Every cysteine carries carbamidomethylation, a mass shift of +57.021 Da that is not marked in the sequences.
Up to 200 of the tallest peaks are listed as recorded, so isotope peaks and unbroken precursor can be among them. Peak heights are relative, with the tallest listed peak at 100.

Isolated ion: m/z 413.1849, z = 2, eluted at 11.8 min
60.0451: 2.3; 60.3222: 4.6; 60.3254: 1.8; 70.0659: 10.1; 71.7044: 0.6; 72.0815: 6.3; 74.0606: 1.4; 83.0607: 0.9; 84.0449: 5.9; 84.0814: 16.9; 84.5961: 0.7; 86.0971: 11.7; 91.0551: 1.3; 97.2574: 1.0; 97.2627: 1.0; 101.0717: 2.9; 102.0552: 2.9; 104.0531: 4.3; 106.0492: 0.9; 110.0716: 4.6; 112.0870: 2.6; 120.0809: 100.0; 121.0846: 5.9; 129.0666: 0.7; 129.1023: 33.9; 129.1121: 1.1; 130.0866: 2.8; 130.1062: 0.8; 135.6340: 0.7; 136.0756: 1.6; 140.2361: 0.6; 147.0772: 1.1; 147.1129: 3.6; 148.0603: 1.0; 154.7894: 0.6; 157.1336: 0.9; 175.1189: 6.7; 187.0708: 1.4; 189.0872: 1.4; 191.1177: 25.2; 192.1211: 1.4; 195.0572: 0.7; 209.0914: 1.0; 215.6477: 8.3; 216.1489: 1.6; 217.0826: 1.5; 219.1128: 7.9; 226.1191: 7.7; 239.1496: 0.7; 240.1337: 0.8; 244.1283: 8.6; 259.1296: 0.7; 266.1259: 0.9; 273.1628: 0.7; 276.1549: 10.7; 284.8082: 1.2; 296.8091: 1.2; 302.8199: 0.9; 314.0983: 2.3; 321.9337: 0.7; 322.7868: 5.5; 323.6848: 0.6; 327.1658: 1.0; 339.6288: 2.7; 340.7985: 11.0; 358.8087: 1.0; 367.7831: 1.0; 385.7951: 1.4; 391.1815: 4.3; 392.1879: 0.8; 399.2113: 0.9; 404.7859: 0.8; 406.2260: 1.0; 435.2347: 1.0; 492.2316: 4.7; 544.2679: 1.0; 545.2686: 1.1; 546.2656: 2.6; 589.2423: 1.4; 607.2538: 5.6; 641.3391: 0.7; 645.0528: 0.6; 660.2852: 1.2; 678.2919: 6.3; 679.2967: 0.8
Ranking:
#1 FADTDKE (prob. 0.85)
#2 anything else (prob. 0.15)
Chemical formula: C35H52N8O15 | Theoretical neutral mass: 824.3552 Da | Error: +0.0 ppm | Share of listed intensity explained: 55% | Peptide ends: one end was not made by the enzyme
Peak annotations:
120.0809: immonium F
191.1177: a2
84.0814: immonium K-NH3
276.1549: y2
244.1283: int. DK
219.1128: b2
678.2919: y6
84.0449: immonium E-H2O
121.0846: immonium F isotope
607.2538: y5
492.2316: y4
391.1815: y3
102.0552: immonium E
217.0826: int. DT
192.1211: a2 isotope
187.0708: int. AD
74.0606: immonium T
589.2423: y5-H2O
189.0872: int. DT-CO
660.2852: y6-H2O
148.0603: y1
679.2967: y6 isotope
392.1879: y3 isotope
259.1296: y2-NH3

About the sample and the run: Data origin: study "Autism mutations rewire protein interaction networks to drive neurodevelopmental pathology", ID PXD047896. Sample from Homo sapiens. Enzymatic digestion was performed using trypsin. The peptide ions were fragmented by HCD.